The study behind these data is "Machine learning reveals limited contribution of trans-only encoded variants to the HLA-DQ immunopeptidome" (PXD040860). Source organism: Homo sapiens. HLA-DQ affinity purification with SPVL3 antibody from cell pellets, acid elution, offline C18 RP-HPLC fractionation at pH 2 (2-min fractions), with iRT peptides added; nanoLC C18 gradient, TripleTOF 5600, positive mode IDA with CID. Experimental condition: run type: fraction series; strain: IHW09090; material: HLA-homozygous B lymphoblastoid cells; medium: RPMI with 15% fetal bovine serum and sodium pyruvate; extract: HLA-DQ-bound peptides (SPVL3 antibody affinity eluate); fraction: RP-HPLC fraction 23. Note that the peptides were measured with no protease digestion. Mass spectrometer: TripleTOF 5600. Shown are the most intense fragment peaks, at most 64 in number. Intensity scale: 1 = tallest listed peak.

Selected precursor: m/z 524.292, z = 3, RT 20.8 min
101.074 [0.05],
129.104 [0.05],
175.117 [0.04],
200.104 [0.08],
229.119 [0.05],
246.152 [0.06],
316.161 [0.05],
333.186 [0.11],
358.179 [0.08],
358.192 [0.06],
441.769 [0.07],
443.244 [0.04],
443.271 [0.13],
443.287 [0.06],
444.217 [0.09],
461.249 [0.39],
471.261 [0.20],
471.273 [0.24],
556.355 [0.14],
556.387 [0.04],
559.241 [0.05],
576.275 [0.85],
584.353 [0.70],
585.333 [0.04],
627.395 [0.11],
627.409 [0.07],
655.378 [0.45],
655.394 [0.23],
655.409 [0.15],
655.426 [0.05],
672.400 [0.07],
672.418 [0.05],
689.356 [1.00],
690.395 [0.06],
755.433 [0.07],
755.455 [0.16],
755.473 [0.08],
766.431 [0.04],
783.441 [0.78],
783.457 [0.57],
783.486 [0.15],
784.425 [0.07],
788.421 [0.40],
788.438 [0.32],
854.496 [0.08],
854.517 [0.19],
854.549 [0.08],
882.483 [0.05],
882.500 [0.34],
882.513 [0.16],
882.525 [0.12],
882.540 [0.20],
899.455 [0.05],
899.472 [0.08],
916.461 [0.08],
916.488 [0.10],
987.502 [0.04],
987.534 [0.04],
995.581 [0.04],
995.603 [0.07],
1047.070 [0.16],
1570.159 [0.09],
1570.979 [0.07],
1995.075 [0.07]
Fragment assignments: 175.117: y1 +R | 246.152: y2 +A | 333.186: y3 +S | 461.249: y4 +Q | 576.275: y5 +D | 689.356: y6 +L | 788.421: y7 +V | 916.488: y8 +Q | 987.534: y9 +A | 358.179: b3 +RNS | 471.273: b4 +I | 584.353: b5 +L | 655.394: b6 +A | 783.441: b7 +Q | 882.513: b8 +V | 441.769: b8 2+ | 995.603: b9 +L | 316.161: y3-NH3 | 443.244: y4-H2O | 444.217: y4-NH3 | 559.241: y5-NH3 | 899.455: y8-NH3 | 766.431: b7-NH3 | 443.271: a4 | 556.355: a5 | 627.395: a6 | 755.455: a7 | 854.517: a8 | 200.104: int(AQ) | 229.119: int(LD)
ID: RNSILAQVLDQSAR
Probability correct: 99%
Elemental formula: C65H115N23O22; Monoisotopic mass: 1569.8587 Da; Intensity explained: 61%; Order not shown by the fragments: R1-S3